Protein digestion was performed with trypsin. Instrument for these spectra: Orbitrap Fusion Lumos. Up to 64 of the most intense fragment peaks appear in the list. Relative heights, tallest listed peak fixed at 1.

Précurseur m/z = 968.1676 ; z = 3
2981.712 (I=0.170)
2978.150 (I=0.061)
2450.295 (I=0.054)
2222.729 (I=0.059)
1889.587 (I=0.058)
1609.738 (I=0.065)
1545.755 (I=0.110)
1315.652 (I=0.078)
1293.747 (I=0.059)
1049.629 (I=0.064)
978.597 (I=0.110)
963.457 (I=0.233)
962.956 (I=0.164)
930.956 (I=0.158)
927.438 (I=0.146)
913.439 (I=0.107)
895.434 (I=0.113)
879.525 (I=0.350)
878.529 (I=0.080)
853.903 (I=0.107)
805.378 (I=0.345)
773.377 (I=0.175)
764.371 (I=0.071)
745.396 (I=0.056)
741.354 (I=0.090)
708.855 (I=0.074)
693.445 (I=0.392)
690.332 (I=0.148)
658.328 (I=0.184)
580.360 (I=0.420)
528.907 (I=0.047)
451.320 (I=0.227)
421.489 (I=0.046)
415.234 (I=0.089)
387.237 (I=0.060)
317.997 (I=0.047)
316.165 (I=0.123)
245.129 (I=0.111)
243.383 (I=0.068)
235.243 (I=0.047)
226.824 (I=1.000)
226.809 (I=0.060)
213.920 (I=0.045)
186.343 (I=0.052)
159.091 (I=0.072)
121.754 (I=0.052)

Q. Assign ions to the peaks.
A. [(451.320, "y1"), (580.360, "y2"), (693.445, "y3"), (879.525, "y4"), (978.597, "y5"), (1049.629, "y6"), (1293.747, "y8"), (690.332, "b9^2"), (1609.738, "b11"), (805.378, "b11^2"), (853.903, "b12^2"), (927.438, "b13^2"), (962.956, "b14^2"), (1315.652, "b9-64"), (1545.755, "b11-64"), (245.129, "int. PF"), (316.165, "int. PFA"), (415.234, "int. PFAV"), (159.091, "imm W"), (963.457, "b14^2+i")]

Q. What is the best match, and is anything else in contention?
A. [+304.2071]-RQQEM[+15.9949]EAADTEPFAVWLEK[+304.2071], 0.99

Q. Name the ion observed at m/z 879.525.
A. m/z 879.525 is due to y4, that is, the last 4 residues (WLEK), charge 1+.

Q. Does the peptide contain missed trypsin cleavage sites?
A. Number missed: 1, directly after R1.